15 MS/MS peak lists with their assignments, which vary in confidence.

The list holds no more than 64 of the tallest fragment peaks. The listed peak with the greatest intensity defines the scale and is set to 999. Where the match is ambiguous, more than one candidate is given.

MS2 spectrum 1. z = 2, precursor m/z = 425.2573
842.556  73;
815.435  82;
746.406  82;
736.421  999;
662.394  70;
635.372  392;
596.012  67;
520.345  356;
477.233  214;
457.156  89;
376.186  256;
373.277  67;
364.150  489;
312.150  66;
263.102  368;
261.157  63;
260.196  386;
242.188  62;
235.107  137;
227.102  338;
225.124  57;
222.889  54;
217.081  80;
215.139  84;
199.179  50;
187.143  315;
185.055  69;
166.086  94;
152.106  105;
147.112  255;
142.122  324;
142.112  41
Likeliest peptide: LTDFILK
Match probability: 98%
Residues the ladder does not order: none
Matched peaks: y6 = 736.421 | internal TDF = 364.150 | y5 = 635.372 | y2 = 260.196 | internal DF = 263.102 | y4 = 520.345 | a2 = 187.143 | internal DFI = 376.186 | y1 = 147.112 | b4 = 477.233 | internal DF-CO = 235.107 | b2 = 215.139 | internal TD = 217.081 | y3 = 373.277 | b3-H2O = 312.150 | internal FI = 261.157

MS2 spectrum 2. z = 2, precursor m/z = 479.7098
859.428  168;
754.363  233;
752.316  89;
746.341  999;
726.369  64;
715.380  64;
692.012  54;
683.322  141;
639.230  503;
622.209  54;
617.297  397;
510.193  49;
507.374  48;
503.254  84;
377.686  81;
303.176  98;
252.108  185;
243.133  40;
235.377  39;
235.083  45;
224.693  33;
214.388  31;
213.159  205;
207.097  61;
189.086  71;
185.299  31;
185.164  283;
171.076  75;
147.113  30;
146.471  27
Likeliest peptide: NHEEEIST
Match probability: 98%
From protein: Keratin, type I cytoskeletal 19 (KRT19, P08727)
Organism: Homo sapiens
Residues the ladder does not order: N1-H2, S7-T8
Matched peaks: b5 = 639.230 | b2 = 252.108 | b6 = 752.316 | y2-H2O = 189.086 | y2 = 207.097 | b5-NH3 = 622.209 | b4 = 510.193 | b2-NH3 = 235.083

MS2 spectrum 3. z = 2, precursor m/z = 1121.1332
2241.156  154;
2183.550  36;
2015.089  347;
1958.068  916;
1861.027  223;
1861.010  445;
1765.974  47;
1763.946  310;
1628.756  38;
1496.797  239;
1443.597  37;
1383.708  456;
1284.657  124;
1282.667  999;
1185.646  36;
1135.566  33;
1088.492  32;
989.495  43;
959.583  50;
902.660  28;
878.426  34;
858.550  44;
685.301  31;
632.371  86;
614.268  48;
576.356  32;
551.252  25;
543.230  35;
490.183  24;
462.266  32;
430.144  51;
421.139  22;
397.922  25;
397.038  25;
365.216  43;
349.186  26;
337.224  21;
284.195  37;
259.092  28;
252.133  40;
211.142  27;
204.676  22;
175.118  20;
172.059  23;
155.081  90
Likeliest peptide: LLGPPPGLLTPPVATELSQNAR
Match probability: 90%
From protein: Cell cycle and apoptosis regulator protein 2 (CCAR2, Q8N163)
Organism: Homo sapiens
Residues the ladder does not order: P6-G7, P11-V13, A14-A21
Matched peaks: y12 = 1282.667 | y19 = 1958.068 | y13 = 1383.708 | y18 = 1861.010 | y20 = 2015.089 | y17 = 1763.946 | y14 = 1496.797 | internal GP = 155.081 | b7 = 632.371 | b10 = 959.583 | b9 = 858.550 | y9 = 989.495 | internal LGPP = 365.216 | internal GPP = 252.133 | b3 = 284.195 | internal PPPGL = 462.266 | internal GPPP = 349.186 | y1 = 175.118

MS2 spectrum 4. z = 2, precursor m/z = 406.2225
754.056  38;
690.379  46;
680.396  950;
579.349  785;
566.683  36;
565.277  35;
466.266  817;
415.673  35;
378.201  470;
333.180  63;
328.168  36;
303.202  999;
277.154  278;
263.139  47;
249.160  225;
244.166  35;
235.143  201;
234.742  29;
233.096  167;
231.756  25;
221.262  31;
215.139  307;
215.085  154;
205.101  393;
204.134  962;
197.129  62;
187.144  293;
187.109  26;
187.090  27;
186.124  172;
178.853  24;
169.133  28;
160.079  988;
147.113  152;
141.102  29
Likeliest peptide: MTLYVGK
Match probability: 99%
From protein: Serine/threonine-protein kinase/endoribonuclease IRE2 (ERN2, Q76MJ5)
Organism: Homo sapiens
Residues the ladder does not order: none
Matched peaks: y3 = 303.202 | y2 = 204.134 | y6 = 680.396 | y4 = 466.266 | y5 = 579.349 | internal TLY = 378.201 | a2 = 205.101 | internal TL = 215.139 | internal TL-CO = 187.144 | internal LY = 277.154 | internal LY-CO = 249.160 | internal YV-CO = 235.143 | y2-H2O = 186.124 | b2 = 233.096 | b2-H2O = 215.085 | y1 = 147.113 | internal TL-H2O = 197.129 | internal YV = 263.139 | b3-H2O = 328.168 | y2-NH3 = 187.109

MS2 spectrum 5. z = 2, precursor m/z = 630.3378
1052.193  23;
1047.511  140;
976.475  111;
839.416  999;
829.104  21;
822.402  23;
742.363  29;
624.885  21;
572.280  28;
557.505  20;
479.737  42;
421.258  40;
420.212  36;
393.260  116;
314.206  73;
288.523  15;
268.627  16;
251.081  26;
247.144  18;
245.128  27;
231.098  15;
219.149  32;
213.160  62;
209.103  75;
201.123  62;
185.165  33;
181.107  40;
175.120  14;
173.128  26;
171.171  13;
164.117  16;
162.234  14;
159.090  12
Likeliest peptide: VLAHPFFWSR
Match probability: 99%
From protein: Serine/threonine-protein kinase/endoribonuclease IRE2 (ERN2, Q76MJ5)
Organism: Homo sapiens
Residues the ladder does not order: V1-L2, F6-S9
Matched peaks: y6 = 839.416 | y8 = 1047.511 | a4 = 393.260 | y7 = 976.475 | internal AH = 209.103 | b2 = 213.160 | y7-H2O^2+ = 479.737 | internal AH-CO = 181.107 | b4 = 421.258 | y6^2+ = 420.212 | a2 = 185.165 | y5 = 742.363 | internal PF = 245.128 | y1 = 175.120 | immonium W = 159.090

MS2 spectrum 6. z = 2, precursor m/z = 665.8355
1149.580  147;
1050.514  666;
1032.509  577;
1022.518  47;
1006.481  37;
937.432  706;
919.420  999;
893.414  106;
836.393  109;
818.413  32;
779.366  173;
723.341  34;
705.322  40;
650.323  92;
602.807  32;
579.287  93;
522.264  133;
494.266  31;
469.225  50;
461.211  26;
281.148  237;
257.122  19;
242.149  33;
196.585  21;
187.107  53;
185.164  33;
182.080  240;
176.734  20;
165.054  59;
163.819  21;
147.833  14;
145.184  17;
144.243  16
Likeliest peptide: DVLGHGAEGTIVY
Match probability: 99%
From protein: Serine/threonine-protein kinase/endoribonuclease IRE1 (ERN1, O75460)
Organism: Homo sapiens
Residues the ladder does not order: D1-H5
Matched peaks: b10-H2O = 919.420 | b10 = 937.432 | b11 = 1050.514 | b11-H2O = 1032.509 | y1 = 182.080 | y2 = 281.148 | b8 = 779.366 | b12 = 1149.580 | b5 = 522.264 | b9 = 836.393 | b6 = 579.287 | b7 = 650.323 | a2 = 187.107 | b10^2+ = 469.225 | a11 = 1022.518

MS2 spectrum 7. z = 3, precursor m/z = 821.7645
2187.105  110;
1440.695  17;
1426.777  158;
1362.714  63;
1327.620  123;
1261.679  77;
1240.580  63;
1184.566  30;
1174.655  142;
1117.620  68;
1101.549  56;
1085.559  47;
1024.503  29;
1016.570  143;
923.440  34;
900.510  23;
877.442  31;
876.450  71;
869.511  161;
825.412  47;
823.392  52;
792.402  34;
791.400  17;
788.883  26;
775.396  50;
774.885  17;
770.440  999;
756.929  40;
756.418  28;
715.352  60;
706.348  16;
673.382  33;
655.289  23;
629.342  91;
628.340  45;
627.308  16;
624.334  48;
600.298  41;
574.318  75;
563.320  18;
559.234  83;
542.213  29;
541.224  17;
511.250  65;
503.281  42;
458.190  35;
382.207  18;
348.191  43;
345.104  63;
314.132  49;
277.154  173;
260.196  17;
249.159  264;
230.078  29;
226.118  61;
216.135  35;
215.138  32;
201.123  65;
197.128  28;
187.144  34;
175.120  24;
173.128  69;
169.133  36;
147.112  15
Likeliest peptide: YLASKPDTPQTSGTFVPVANELK
Match probability: 99%
From protein: Unconventional myosin-Id (MYO1D, O94832)
Organism: Homo sapiens
Residues the ladder does not order: Y1-L2, S4-K5, P6-D7, P9-Q10, N20-E21
Matched peaks: y7 = 770.440 | a2 = 249.159 | b2 = 277.154 | y8 = 869.511 | y9 = 1016.570 | y11 = 1174.655 | y21 = 2187.105 | y12 = 1261.679 | y5 = 574.318 | b8 = 876.450 | y10 = 1117.620 | internal PVANE = 511.250 | y13 = 1362.714 | internal PQ = 226.118 | b14-H2O^2+ = 715.352 | b10 = 1101.549 | b7 = 775.396 | internal PDT = 314.132 | internal PVANEL = 624.334 | y21-NH3^2+ = 1085.559 | b3 = 348.191 | y4 = 503.281 | internal VP-CO = 169.133 | internal SK = 216.135 | y6 = 673.382 | internal VP = 197.128 | b15-H2O^2+ = 788.883 | internal PVAN = 382.207 | b5 = 563.320 | y2 = 260.196 | y1 = 147.112

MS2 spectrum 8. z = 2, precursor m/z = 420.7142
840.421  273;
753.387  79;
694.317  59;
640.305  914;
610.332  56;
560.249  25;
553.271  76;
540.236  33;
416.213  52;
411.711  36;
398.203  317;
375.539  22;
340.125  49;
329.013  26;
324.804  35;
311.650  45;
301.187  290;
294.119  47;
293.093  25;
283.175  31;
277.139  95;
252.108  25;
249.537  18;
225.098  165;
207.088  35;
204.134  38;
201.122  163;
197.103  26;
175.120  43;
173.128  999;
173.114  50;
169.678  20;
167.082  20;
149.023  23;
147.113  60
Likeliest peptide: SLSHS[Formyl]PGK
Match probability: 90%
Residues the ladder does not order: none
Matched peaks: a2 = 173.128 | y6 = 640.305 | y4-H2O = 398.203 | y3 = 301.187 | parent = 840.421 | internal SH = 225.098 | b2 = 201.122 | y5^2+ = 277.139 | y7 = 753.387 | y5 = 553.271 | y1 = 147.113 | b7 = 694.317 | y4 = 416.213 | internal SHS[Formyl] = 340.125 | y6-H2O^2+ = 311.650 | y2 = 204.134 | parent-H2O^2+ = 411.711 | internal SH-H2O = 207.088 | b5 = 540.236 | y3-H2O = 283.175 | internal SH-CO = 197.103

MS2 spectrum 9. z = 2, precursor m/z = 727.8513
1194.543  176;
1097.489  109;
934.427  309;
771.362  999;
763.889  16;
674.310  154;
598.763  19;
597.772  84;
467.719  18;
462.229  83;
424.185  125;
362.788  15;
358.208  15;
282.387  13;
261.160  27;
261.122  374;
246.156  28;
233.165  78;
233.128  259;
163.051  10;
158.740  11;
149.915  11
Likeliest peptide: FLPYYPPDSEAR
Match probability: 99%
From protein: Serine/threonine-protein kinase/endoribonuclease IRE2 (ERN2, Q76MJ5)
Organism: Homo sapiens
Residues the ladder does not order: F1-L2, P7-D8, S9-E10, A11-R12
Matched peaks: y7 = 771.362 | internal PY = 261.122 | y8 = 934.427 | internal PY-CO = 233.128 | y10 = 1194.543 | y6 = 674.310 | internal PYY = 424.185 | y9 = 1097.489 | y10^2+ = 597.772 | y4 = 462.229 | a2 = 233.165 | y2 = 246.156 | b2 = 261.160 | y8^2+ = 467.719 | b3 = 358.208

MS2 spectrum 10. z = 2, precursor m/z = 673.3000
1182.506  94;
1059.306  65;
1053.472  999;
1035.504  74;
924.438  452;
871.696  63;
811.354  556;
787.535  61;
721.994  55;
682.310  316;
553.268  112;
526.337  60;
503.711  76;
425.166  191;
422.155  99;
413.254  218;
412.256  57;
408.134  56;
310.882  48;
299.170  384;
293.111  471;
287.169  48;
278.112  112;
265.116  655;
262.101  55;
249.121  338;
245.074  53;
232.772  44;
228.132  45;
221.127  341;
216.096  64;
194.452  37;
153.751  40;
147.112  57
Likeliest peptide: YEELEENYTR
Match probability: 99%
From protein: Pyruvate carboxylase, mitochondrial (PC, P11498)
Organism: Homo sapiens
Residues the ladder does not order: N7-R10
Matched peaks: y8 = 1053.472 | a2 = 265.116 | y6 = 811.354 | b2 = 293.111 | y7 = 924.438 | y5 = 682.310 | y4 = 553.268 | internal NY = 278.112 | b3 = 422.155 | y9 = 1182.506

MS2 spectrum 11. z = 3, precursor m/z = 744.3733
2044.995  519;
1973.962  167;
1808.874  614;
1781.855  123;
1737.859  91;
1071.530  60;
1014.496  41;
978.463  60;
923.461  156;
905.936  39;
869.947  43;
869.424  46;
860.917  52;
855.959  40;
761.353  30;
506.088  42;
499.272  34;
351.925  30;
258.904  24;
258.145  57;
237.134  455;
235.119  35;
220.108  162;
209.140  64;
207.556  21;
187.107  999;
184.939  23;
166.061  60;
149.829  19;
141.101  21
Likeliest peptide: VHPTLGSGTAETRPPENTQAPA
Match probability: 60%
Alternatives: something unlisted, 40%
Matched peaks: y2 = 187.107 | b20 = 2044.995 | b2 = 237.134 | b19 = 1973.962 | b18^2+ = 923.461 | a2 = 209.140 | b21^2+ = 1071.530 | y3 = 258.145 | b20-NH3^2+ = 1014.496 | internal HP = 235.119

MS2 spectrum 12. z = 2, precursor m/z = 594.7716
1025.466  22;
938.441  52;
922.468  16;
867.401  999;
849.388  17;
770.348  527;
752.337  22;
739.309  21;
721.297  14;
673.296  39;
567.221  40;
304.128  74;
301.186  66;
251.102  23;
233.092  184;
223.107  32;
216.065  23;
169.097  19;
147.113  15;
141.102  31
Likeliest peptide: YSAPPMD[Dehydrated]GSPGK
Match probability: 75%
Alternatives: YSAPPMDGS[Dehydrated]PGK, 10%; something unlisted, 15%
The site of the modification is ambiguous.
From protein: Serine/threonine-protein kinase/endoribonuclease IRE2 (ERN2, Q76MJ5)
Organism: Homo sapiens
Matched peaks (top candidate): y9 = 867.401 | y8 = 770.348 | b2-H2O = 233.092 | b3-H2O = 304.128 | y3 = 301.186 | y10 = 938.441 | internal PPMD[Dehydrated]GS = 567.221 | y7 = 673.296 | a2 = 223.107 | internal AP-CO = 141.102 | b2 = 251.102 | y11 = 1025.466 | y8-H2O = 752.337 | internal AP = 169.097 | y9-H2O = 849.388 | y1 = 147.113

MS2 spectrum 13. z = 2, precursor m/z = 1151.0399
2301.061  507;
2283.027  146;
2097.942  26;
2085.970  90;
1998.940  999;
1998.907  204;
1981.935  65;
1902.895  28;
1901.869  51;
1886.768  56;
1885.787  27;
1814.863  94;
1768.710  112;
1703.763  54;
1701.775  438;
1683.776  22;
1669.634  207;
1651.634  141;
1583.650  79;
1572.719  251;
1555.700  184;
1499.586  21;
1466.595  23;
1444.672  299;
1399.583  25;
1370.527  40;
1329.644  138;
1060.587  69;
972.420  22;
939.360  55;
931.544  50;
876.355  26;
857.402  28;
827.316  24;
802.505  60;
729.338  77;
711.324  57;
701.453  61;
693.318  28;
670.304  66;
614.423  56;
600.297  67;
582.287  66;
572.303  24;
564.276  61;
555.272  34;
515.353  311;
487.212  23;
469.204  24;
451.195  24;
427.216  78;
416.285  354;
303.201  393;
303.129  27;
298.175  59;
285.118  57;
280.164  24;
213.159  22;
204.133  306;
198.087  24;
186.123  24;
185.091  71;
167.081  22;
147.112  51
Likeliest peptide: AGSSPSLEQDD[Dehydrated]GDEETSVVIVGK
Match probability: 50%
Alternatives: AGSSPSLEQDDGD[Dehydrated]EETSVVIVGK, 40%
The site of the modification is ambiguous.
From protein: Serine/threonine-protein kinase/endoribonuclease IRE1 (ERN1, O75460)
Organism: Homo sapiens
Matched peaks (top candidate): y19 = 1998.940 | parent = 2301.061 | y16 = 1701.775 | y3 = 303.201 | y4 = 416.285 | y5 = 515.353 | y2 = 204.133 | y14 = 1444.672 | y15 = 1572.719 | b17-H2O = 1669.634 | y15-NH3 = 1555.700 | y13 = 1329.644 | b18-H2O = 1768.710 | y17 = 1814.863 | y20 = 2085.970 | internal PSLE = 427.216 | b8 = 729.338 | internal SP = 185.091 | y10 = 1060.587 | b7 = 600.297 | internal PSLEQD = 670.304 | b7-H2O = 582.287 | y19-NH3 = 1981.935 | y7 = 701.453 | y8 = 802.505 | internal PSL = 298.175 | b8-H2O = 711.324 | b4-H2O = 285.118 | y6 = 614.423 | y1 = 147.112 | y9 = 931.544 | b14 = 1370.527 | internal PSLEQ = 555.272 | b9 = 857.402 | b19 = 1885.787 | b4 = 303.129 | b21 = 2097.942 | y2-H2O = 186.123 | internal PSL-H2O = 280.164 | b6-H2O = 469.204 | b3-H2O = 198.087 | a7 = 572.303 | b6 = 487.212 | b10 = 972.420 | y16-H2O = 1683.776 | internal VI = 213.159 | internal SP-H2O = 167.081 | b15 = 1499.586

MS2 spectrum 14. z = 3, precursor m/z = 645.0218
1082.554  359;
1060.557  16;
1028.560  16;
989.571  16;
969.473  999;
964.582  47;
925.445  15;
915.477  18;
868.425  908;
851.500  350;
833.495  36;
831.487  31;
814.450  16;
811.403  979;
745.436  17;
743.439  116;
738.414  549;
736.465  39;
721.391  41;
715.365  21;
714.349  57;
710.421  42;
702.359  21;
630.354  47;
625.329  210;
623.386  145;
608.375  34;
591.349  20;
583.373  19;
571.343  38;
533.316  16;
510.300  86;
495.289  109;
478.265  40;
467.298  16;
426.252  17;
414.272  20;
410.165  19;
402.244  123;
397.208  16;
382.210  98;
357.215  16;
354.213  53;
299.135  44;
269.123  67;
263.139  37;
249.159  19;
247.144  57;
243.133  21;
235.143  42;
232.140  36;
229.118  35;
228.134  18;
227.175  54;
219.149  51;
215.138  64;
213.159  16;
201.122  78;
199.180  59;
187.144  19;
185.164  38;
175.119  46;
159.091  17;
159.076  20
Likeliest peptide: DLKPGNILITGPD[Dehydrated]SQGLGR
Match probability: 75%
Alternatives: DLKPGNILITGPDS[Dehydrated]QGLGR, 10%
The site of the modification is ambiguous.
From protein: Serine/threonine-protein kinase/endoribonuclease IRE2 (ERN2, Q76MJ5)
Organism: Homo sapiens
Matched peaks (top candidate): y10 = 969.473 | y8 = 811.403 | y9 = 868.425 | b7 = 738.414 | y11 = 1082.554 | b8 = 851.500 | b6 = 625.329 | y4 = 402.244 | internal PGNIL = 495.289 | internal PGNI = 382.210 | a2 = 201.122 | internal PGN = 269.123 | internal IT = 215.138 | internal IL-CO = 199.180 | y7 = 714.349 | b5-H2O^2+ = 247.144 | internal IL = 227.175 | b9 = 964.582 | y1 = 175.119 | a7 = 710.421 | b7-NH3 = 721.391 | b8-H2O = 833.495 | y2 = 232.140 | b2 = 229.118 | internal PGNILI = 608.375 | internal TG = 159.076 | internal PD[Dehydrated]SQ = 410.165 | internal IT-CO = 187.144 | internal NI = 228.134 | b8^2+ = 426.252 | b10^2+ = 533.316 | b3 = 357.215

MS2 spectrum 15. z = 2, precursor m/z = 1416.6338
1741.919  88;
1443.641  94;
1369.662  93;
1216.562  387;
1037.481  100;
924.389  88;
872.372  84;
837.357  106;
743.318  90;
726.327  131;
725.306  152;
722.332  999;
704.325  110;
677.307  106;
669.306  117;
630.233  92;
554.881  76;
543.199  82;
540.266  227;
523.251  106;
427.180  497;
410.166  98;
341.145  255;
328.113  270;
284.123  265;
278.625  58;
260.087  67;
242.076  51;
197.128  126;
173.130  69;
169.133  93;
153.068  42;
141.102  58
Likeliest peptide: DDPVIEGPMYVTEMAFLSDPADGSLY
Match probability: 90%
From protein: Serine/threonine-protein kinase/endoribonuclease IRE2 (ERN2, Q76MJ5)
Organism: Homo sapiens
Residues the ladder does not order: D1-P3, P8-V11, T12-F16, P20-Y26
Matched peaks: y7 = 722.332 | b4 = 427.180 | b11 = 1216.562 | b3 = 328.113 | internal EGP = 284.123 | internal PADG = 341.145 | b5 = 540.266 | b7 = 726.327 | internal PV = 197.128 | b6 = 669.306 | y7-H2O = 704.325 | y8 = 837.357 | y10 = 1037.481 | internal PV-CO = 169.133 | y9 = 924.389 | internal DGS = 260.087 | internal DGS-H2O = 242.076

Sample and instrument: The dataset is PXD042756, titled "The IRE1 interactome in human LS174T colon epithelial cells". Biological source: Homo sapiens. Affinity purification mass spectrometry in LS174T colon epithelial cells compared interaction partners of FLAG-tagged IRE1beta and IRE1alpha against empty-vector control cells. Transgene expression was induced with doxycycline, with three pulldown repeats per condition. For digestion, trypsin was used. Recorded on Q Exactive. The software merged each recognised isotope cluster into one peak at charge 1.